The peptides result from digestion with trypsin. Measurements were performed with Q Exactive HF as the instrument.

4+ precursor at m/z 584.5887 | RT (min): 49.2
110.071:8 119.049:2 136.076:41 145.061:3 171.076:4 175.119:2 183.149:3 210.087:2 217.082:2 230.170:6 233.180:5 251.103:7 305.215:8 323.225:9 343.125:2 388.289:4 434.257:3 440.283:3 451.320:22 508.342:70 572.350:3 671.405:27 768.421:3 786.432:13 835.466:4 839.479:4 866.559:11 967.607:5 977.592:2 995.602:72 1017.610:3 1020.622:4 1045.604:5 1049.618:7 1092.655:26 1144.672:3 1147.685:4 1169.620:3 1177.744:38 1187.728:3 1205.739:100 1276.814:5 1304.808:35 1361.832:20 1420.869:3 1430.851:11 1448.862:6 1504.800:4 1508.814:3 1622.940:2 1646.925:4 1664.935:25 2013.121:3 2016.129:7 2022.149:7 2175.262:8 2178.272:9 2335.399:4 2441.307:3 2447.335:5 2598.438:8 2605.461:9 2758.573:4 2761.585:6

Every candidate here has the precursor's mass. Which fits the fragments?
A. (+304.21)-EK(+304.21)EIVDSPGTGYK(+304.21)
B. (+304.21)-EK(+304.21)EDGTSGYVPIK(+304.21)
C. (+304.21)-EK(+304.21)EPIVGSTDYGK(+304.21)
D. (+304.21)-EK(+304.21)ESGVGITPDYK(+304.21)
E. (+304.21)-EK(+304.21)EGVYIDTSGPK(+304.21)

(+304.21)-EK(+304.21)EPIVGSTDYGK(+304.21), listed as C. Looking at matched b and y ions, we get 6 for A, 4 for B, 13 for C, 4 for D and 4 for E.

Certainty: confident, 99%
Matched peaks: 136.076 [Imm-Y]; 145.061 [internal GS]; 217.082 [internal TD]; 305.215 [intact tag]; 434.257 [b1]; 451.320 [y1]; 508.342 [y2]; 671.405 [y3]; 768.421 [y4-H2O]; 786.432 [y4]; 866.559 [b2]; 967.607 [a3]; 977.592 [b3-H2O]; 995.602 [b3]; 1092.655 [b4]; 1177.744 [a5]; 1187.728 [b5-H2O]; 1205.739 [b5]; 1276.814 [a6]; 1304.808 [b6]; 1361.832 [b7]; 1420.869 [a8]; 1430.851 [b8-H2O]; 1448.862 [b8]; 1646.925 [b10-H2O]; 1664.935 [b10]